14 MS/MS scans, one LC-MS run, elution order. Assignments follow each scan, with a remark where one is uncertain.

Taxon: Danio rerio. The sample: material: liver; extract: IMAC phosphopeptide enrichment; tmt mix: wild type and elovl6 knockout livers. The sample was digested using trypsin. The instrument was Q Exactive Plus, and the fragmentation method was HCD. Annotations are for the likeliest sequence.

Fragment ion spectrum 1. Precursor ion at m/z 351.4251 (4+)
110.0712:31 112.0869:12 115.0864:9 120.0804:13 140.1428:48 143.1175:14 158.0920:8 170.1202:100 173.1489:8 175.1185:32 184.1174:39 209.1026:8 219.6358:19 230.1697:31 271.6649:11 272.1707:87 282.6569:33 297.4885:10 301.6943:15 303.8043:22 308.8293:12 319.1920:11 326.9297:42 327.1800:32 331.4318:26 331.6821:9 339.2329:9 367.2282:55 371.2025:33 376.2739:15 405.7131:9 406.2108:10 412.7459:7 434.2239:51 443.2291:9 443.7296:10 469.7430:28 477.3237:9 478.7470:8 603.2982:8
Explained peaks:
y1 +R 175.1185
y2 +P 272.1707
y6++ 371.2025
b1 +[TMT6plex]-H 367.2282
b1++ 184.1174
b2++ +A 219.6358
y1-NH3 158.0920
y7-H3PO4++ 405.7131
y8-H3PO4++ 434.2239
y9-H3PO4++ 469.7430
b4-H3PO4++ 282.6569
a1 339.2329
precursor-H3PO4++++ 326.9297
imm. H 110.0712
imm. R-NH3 112.0869
cleaved tag 230.1697
precursor-H3PO4++++ isotope 327.1800
Top hit: [TMT6plex]-HAGS[Phospho]PSREPR [98%]

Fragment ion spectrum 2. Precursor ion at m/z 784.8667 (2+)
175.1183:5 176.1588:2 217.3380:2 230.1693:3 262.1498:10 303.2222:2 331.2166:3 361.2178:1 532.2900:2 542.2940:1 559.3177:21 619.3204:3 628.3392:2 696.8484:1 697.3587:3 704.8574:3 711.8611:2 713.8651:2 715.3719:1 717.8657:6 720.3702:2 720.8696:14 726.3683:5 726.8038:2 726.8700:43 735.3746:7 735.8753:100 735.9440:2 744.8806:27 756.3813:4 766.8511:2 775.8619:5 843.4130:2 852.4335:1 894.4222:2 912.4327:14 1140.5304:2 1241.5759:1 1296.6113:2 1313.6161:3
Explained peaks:
y1 +R 175.1183
y2 +S 262.1498
y3 +V 361.2178
y5 +PT 559.3177
b1 +[TMT6plex]-T 331.2166
b3 +SN 532.2900
b4 +S 619.3204
b5 +H 756.3813
b6 +S 843.4130
y5-NH3 542.2940
y6-H3PO4 628.3392
y7-H3PO4 715.3719
y8-H3PO4 852.4335
y11-H3PO4 1140.5304
b7-H3PO4 912.4327
a1 303.2222
precursor-H3PO4++ 735.8753
precursor-H2O++ 775.8619
cleaved tag 230.1693
Top hit: [TMT6plex]-TSNSHSS[Phospho]PTVSR [99%]

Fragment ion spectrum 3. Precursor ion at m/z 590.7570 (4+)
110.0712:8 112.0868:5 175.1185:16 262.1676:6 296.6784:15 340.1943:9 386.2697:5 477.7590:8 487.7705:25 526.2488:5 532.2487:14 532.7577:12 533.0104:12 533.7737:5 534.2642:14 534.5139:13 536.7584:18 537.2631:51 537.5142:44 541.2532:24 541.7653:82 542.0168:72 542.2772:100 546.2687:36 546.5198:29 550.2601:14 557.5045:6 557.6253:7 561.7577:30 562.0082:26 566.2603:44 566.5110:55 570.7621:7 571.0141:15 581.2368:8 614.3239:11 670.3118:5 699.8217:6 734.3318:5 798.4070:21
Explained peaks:
y1 +R 175.1185
y6 614.3239
y8 +PS 798.4070
y9++ +R 477.7590
y10++ +E 542.2772
b1 +[TMT6plex]-R 386.2697
b2++ +H 262.1676
y13-H3PO4++ 699.8217
b3-H3PO4++ 296.6784
b4-H3PO4++ 340.1943
precursor-H3PO4++++ 566.2603
imm. H 110.0712
imm. R-NH3 112.0868
precursor-H3PO4++++ isotope 566.5110
Top hit: [TMT6plex]-RHS[Phospho]SSS[Phospho]MDERPSPSPSAR [50%]; alternatively [TMT6plex]-RHS[Phospho]SS[Phospho]SMDERPSPSPSAR [20%]; alternatively [TMT6plex]-RHS[Phospho]S[Phospho]SSMDERPSPSPSAR [10%]; alternatively [TMT6plex]-RHSS[Phospho]SS[Phospho]MDERPSPSPSAR [10%]
These differ only in where the modification sits.

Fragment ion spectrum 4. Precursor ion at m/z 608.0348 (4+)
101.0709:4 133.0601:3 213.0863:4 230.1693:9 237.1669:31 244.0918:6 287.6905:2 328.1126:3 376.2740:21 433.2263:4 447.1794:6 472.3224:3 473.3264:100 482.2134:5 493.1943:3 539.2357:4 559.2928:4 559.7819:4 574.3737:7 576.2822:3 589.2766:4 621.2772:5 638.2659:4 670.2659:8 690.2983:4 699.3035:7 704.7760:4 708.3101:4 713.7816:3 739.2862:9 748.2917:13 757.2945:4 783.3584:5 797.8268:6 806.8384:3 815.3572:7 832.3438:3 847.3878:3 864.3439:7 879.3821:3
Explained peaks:
y1 +K[TMT6plex] 376.2740
y2 +P 473.3264
y2++ 237.1669
y3 +T 574.3737
y3++ 287.6905
b6++ 482.2134
b7++ +N 539.2357
b9++ +M[Oxidation]D 670.2659
b9+++ 447.1794
b10++ +S 713.7816
b11++ +S 757.2945
b12++ +V 806.8384
b13++ +D 864.3439
b6-H3PO4++ 433.2263
b9-H3PO4++ 621.2772
b10-H2O++ 704.7760
b11-H3PO4++ 708.3101
b11-H2O++ 748.2917
b12-H2O++ 797.8268
b13-H3PO4++ 815.3572
b14-H3PO4++ 879.3821
DQ internal 244.0918
imm. Q 101.0709
cleaved tag 230.1693
Top hit: [TMT6plex]-GRS[Phospho]HTDNM[Oxidation]DSSVDQTPK[TMT6plex] [50%]; alternatively [TMT6plex]-GRSHT[Phospho]DNM[Oxidation]DSSVDQTPK[TMT6plex] [45%]
These differ only in where the modification sits.

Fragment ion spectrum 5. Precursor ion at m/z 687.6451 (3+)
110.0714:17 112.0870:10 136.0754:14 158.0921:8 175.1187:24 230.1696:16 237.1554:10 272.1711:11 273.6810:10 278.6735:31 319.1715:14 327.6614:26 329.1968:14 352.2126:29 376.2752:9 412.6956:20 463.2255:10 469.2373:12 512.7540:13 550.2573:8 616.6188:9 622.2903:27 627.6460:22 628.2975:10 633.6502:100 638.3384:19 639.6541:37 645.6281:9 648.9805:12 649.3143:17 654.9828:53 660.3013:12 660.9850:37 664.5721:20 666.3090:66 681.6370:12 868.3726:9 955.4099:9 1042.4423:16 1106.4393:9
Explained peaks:
y1 +R 175.1187
y3 +GS 319.1715
y10 1106.4393
b2++ +[TMT6plex]-SR 237.1554
b3++ +T[Phospho] 327.6614
y1-NH3 158.0921
y8-CH4SO 868.3726
y9-CH4SO 955.4099
y10-CH4SO 1042.4423
b3-H3PO4++ 278.6735
b4-H3PO4++ 329.1968
b5-H2O++ 412.6956
b6-H2O++ 469.2373
b7-H2O++ 512.7540
precursor-H3PO4+++ 654.9828
precursor-CH4SO+++ 666.3090
precursor-H2O+++ 681.6370
imm. R-NH3 112.0870
imm. Y 136.0754
cleaved tag 230.1696
Top hit: [TMT6plex]-SRT[Phospho]TSLSSSYSM[Oxidation]EGSR [75%]; alternatively [TMT6plex]-S[Phospho]RTTSLSSSYSM[Oxidation]EGSR [10%]; alternatively something unlisted [15%]
These differ only in where the modification sits.

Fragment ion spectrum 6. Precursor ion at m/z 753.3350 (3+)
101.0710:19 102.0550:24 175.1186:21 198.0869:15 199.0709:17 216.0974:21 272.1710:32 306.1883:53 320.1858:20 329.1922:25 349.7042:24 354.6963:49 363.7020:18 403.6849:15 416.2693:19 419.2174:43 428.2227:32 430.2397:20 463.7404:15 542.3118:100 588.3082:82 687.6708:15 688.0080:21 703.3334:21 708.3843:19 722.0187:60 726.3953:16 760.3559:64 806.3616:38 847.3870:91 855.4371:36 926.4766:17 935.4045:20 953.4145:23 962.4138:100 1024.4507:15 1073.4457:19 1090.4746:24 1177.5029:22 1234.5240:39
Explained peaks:
y1 +R 175.1186
y2 +P 272.1710
y3 +G 329.1922
y4 +T 430.2397
y6 +GT 588.3082
y7 +D 703.3334
y8 +G 760.3559
y9 +S 847.3870
y10 +D 962.4138
y11 +Q 1090.4746
y12 +S 1177.5029
y13 +G 1234.5240
b2 +[TMT6plex]-SV 416.2693
b7 953.4145
b8 +A 1024.4507
y11-NH3 1073.4457
b4-H3PO4 542.3118
b6-H3PO4 726.3953
b6-H2O 806.3616
b7-H3PO4 855.4371
b7-H2O 935.4045
b8-H3PO4 926.4766
SQ-H2O internal 198.0869
SQ internal 216.0974
imm. Q 101.0710
imm. E 102.0550
Top hit: [TMT6plex]-SVGS[Phospho]PSEAGSQDSGDGTTGPR [90%]

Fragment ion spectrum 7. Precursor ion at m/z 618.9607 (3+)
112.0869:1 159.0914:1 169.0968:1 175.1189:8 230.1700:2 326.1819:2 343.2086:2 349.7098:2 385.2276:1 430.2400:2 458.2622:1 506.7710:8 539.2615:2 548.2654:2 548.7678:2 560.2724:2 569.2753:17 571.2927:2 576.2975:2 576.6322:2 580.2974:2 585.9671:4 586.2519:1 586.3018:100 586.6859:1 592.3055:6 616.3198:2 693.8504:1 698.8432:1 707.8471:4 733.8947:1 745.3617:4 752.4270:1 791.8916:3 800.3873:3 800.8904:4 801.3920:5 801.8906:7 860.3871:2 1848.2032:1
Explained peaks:
y1 +R 175.1189
y3 +PA 343.2086
y4 +S 430.2400
y5 +W 616.3198
y6 +E 745.3617
y7 +D 860.3871
y3-NH3 326.1819
b5-H3PO4++ 349.7098
b6-H3PO4++ 385.2276
b8-H3PO4++ 506.7710
b9-H3PO4++ 571.2927
b11-H3PO4++ 707.8471
b13-H3PO4++ 791.8916
precursor-H3PO4+++ 586.3018
PA internal 169.0968
imm. R-NH3 112.0869
imm. W 159.0914
cleaved tag 230.1700
Top hit: [TMT6plex]-S[Phospho]VGSRAQDEWSPAR [65%]; alternatively [TMT6plex]-SVGS[Phospho]RAQDEWSPAR [35%]
These differ only in where the modification sits.

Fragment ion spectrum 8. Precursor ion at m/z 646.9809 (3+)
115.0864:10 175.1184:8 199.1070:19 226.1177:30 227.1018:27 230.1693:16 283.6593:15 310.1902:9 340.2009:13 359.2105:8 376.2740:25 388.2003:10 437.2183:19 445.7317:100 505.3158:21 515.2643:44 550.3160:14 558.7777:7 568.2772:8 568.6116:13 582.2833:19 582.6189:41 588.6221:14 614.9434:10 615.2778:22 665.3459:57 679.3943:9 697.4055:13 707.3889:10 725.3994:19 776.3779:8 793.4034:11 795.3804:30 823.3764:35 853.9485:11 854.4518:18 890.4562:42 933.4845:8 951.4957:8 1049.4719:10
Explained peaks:
y1 +K[TMT6plex] 376.2740
y2 +E 505.3158
y3 +C[Carbamidomethyl] 665.3459
y4 +Q 793.4034
y5 +P 890.4562
y5++ 445.7317
y7++ +PE 558.7777
b1 +[TMT6plex]-E 359.2105
b5 823.3764
b7 +PE 1049.4719
y4-NH3 776.3779
y4-H2O++ 388.2003
y5-NH3++ 437.2183
b3-H3PO4 515.2643
b5-H3PO4 725.3994
b7-H3PO4 951.4957
a5 795.3804
PE-CO internal 199.1070
PQ internal 226.1177
PE internal 227.1018
cleaved tag 230.1693
Top hit: [TMT6plex]-ESS[Phospho]PLPEPQC[Carbamidomethyl]EK[TMT6plex] [75%]; alternatively [TMT6plex]-ES[Phospho]SPLPEPQC[Carbamidomethyl]EK[TMT6plex] [20%]
These differ only in where the modification sits.

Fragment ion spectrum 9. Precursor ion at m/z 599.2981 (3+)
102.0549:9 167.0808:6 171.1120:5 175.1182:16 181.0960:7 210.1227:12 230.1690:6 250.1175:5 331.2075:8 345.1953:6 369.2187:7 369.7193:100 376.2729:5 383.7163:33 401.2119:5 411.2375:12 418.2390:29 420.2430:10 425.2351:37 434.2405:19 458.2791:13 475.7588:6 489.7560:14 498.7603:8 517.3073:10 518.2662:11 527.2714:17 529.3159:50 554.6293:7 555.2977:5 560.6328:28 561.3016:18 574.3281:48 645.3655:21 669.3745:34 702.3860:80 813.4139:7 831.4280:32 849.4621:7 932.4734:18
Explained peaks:
y1 +R 175.1182
y3 +GV 331.2075
y4 +S 418.2390
y5 +V 517.3073
y6 +G 574.3281
y7 +A 645.3655
y8 +G 702.3860
y9 +E 831.4280
y10 +T 932.4734
b1 +[TMT6plex]-D 345.1953
b2 +L 458.2791
b3 +A 529.3159
y4-NH3 401.2119
y9-H2O 813.4139
b5-H3PO4 669.3745
imm. E 102.0549
cleaved tag 230.1690
Top hit: [TMT6plex]-DLAAS[Phospho]PTEGAGVSGVR [99%]

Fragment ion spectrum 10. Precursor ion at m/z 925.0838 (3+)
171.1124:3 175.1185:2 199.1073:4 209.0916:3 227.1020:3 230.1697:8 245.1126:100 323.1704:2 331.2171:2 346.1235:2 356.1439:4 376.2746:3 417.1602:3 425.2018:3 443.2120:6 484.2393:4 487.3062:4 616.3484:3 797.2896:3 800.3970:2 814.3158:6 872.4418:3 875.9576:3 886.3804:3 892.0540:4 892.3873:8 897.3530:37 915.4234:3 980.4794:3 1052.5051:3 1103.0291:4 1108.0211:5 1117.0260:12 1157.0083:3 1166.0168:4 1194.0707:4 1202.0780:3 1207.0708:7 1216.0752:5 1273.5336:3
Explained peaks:
y2 +PE 245.1126
y4 +PT 443.2120
b1 +[TMT6plex]-T 331.2171
b3 +GV 487.3062
b4 +E 616.3484
b17++ 1166.0168
y2-H2O 227.1020
y4-H2O 425.2018
b6-H3PO4 800.3970
b7-H3PO4 915.4234
b10-H3PO4 1273.5336
b12-H3PO4++ 872.4418
b14-H3PO4++ 980.4794
b16-H3PO4++ 1052.5051
b17-H3PO4++ 1117.0260
b17-H2O++ 1157.0083
b19-H3PO4++ 1216.0752
PT-CO internal 171.1124
PT internal 199.1073
cleaved tag 230.1697
Top hit: [TMT6plex]-TGVES[Phospho]DDENDLK[TMT6plex]SEGSEPTPE [99%]

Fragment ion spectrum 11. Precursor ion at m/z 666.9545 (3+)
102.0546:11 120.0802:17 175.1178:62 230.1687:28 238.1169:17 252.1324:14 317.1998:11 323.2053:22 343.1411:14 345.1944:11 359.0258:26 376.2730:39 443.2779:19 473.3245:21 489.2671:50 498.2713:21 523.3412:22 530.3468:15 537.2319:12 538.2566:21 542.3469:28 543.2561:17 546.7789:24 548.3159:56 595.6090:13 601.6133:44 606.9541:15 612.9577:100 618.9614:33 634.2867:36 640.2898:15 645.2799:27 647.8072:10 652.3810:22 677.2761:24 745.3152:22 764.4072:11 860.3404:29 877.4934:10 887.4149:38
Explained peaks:
y1 +R 175.1178
y4 +PYL 548.3159
y8++ 538.2566
b1 +[TMT6plex]-D 345.1944
y6-H3PO4 764.4072
y8-H3PO4++ 489.2671
y9-H3PO4++ 546.7789
y11-H3PO4++ 647.8072
y12-H2O++ 745.3152
b10-H3PO4++ 677.2761
a1 317.1998
precursor-H3PO4+++ 634.2867
imm. F 120.0802
cleaved tag 230.1687
Top hit: [TMT6plex]-DM[Oxidation]DSDDGRFS[Phospho]PYLR [99%]

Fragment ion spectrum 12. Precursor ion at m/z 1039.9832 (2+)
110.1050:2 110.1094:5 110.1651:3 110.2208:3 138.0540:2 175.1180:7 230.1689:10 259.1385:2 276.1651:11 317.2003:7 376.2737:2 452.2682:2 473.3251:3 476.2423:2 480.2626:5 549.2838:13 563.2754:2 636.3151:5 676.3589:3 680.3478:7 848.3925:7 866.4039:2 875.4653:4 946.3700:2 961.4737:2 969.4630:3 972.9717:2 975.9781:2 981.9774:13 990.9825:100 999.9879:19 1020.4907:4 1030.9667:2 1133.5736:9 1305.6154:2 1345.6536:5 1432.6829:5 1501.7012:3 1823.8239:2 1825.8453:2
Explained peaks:
y1 +R 175.1180
y2 +T 276.1651
y4 +AE 476.2423
y5 +S 563.2754
y6 +L 676.3589
y9 +SQE 1020.4907
y10 +I 1133.5736
y12 +PD 1345.6536
y13 +S 1432.6829
b1 +[TMT6plex]-S 317.2003
b2 +Y 480.2626
b6 946.3700
y2-NH3 259.1385
y14-H3PO4 1501.7012
b3-H3PO4 549.2838
b4-H3PO4 636.3151
b6-H3PO4 848.3925
b7-H3PO4 961.4737
b10-H3PO4 1305.6154
a2 452.2682
precursor-H3PO4++ 990.9825
precursor-H2O++ 1030.9667
cleaved tag 230.1689
Top hit: [TMT6plex]-SYS[Phospho]SPDISQELSAETR [98%]

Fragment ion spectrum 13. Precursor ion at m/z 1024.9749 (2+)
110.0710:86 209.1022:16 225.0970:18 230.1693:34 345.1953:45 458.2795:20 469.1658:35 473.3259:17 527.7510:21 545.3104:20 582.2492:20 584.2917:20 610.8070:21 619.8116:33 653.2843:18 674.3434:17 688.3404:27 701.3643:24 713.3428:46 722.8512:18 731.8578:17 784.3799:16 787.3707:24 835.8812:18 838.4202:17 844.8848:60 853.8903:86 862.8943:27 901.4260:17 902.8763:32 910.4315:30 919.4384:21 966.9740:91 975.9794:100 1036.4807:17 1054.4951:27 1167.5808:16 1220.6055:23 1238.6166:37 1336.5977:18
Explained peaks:
y6 713.3428
y7 +A 784.3799
b1 +[TMT6plex]-D 345.1953
b2 +L 458.2795
b3 +S 545.3104
b10 1336.5977
b14++ 902.8763
b5-H3PO4 701.3643
b6-H3PO4 838.4202
b8-H3PO4 1054.4951
b8-H3PO4++ 527.7510
b9-H3PO4 1167.5808
b9-H3PO4++ 584.2917
b10-H3PO4 1238.6166
b10-H3PO4++ 619.8116
b11-H3PO4++ 688.3404
b12-H3PO4++ 731.8578
b14-H3PO4++ 853.8903
b15-H3PO4++ 910.4315
precursor-H3PO4++ 975.9794
AH internal 209.1022
HS internal 225.0970
HSED internal 469.1658
imm. H 110.0710
cleaved tag 230.1693
Top hit: [TMT6plex]-DLSSS[Phospho]HTDLAHSEDLL [45%]; alternatively [TMT6plex]-DLSS[Phospho]SHTDLAHSEDLL [45%]; alternatively [TMT6plex]-DLSSSHT[Phospho]DLAHSEDLL [10%]
These differ only in where the modification sits.

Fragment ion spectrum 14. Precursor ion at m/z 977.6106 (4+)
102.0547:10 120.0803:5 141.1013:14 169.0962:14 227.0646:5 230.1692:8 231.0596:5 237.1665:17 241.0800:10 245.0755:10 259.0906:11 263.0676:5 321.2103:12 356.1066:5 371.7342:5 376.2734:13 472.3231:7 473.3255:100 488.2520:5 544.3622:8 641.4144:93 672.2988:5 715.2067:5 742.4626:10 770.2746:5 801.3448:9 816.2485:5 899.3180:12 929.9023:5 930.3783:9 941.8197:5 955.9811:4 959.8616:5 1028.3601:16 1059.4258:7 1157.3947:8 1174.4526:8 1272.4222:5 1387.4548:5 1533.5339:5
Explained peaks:
y1 +K[TMT6plex] 376.2734
y2 +P 473.3255
y2++ 237.1665
y3 +A 544.3622
y4 +P 641.4144
y4++ 321.2103
y5 +T 742.4626
y5++ 371.7342
b2 +[TMT6plex]-EE 488.2520
b4 +S[Phospho]D 770.2746
b5 +E 899.3180
b6 +E 1028.3601
b7 +E 1157.3947
b8 +D 1272.4222
b9 +D 1387.4548
b4-H3PO4 672.2988
b5-H3PO4 801.3448
b6-H3PO4 930.3783
b7-H3PO4 1059.4258
b8-H3PO4 1174.4526
b11-H3PO4 1533.5339
PA-CO internal 141.1013
PA internal 169.0962
DE-H2O internal 227.0646
DD internal 231.0596
EE-H2O internal 241.0800
DE internal 245.0755
EE internal 259.0906
M[Oxidation]D internal 263.0676
imm. E 102.0547
cleaved tag 230.1692
Top hit: [TMT6plex]-EES[Phospho]DEEEDDDEEEDDS[Phospho]EEEEM[Oxidation]DTTPAPK[TMT6plex] [70%]; alternatively [TMT6plex]-EES[Phospho]DEEEDDDEEEDDSEEEEM[Oxidation]DT[Phospho]TPAPK[TMT6plex] [20%]
These differ only in where the modification sits.